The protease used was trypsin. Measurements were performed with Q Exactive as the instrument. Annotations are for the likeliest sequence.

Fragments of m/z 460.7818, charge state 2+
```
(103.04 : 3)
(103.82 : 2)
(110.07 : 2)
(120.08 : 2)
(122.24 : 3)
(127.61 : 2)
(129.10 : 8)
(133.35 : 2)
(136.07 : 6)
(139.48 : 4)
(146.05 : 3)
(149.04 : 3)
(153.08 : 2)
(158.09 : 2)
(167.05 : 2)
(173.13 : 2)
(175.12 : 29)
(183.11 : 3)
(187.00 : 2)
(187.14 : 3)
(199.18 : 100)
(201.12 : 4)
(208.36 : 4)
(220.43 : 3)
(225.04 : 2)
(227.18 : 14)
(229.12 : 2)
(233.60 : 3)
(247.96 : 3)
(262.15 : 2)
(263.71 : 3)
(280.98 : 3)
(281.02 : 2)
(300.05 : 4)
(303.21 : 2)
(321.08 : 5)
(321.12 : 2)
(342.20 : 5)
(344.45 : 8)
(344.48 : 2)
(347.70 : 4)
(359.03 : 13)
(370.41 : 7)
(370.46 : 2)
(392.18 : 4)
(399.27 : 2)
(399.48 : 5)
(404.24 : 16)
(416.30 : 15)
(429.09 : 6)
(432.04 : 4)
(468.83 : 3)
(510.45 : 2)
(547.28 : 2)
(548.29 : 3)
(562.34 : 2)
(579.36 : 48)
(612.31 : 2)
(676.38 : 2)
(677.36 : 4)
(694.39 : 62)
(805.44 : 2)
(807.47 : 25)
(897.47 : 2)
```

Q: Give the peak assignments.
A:
175.12  y1+ +R
303.21  y2+ +K
416.30  y3+ +L
579.36  y4+ +Y
694.39  y5+ +D
347.70  y5++
807.47  y6+ +L
404.24  y6++
227.18  b2+ +LL
342.20  b3+ +D
158.09  y1-NH3+
399.27  y3-NH3+
562.34  y4-NH3+
676.38  y5-H2O+
677.36  y5-NH3+
199.18  a2+
201.12  int. LD-CO
229.12  int. LD
392.18  int. LDY
136.07  imm Y

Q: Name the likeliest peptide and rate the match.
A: {"LLDYLKR": "secure, 99%"}

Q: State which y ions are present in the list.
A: y1, y2, y3, y4, y5 and y6.

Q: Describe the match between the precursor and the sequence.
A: From the calculated m/z, 460.7818, an error of -0.1 ppm follows.

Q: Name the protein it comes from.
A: Small ribosomal subunit protein uS15 (rpsO, Q8X9M2, Escherichia coli), residues 66 to 72.

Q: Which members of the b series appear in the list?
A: b2 and b3.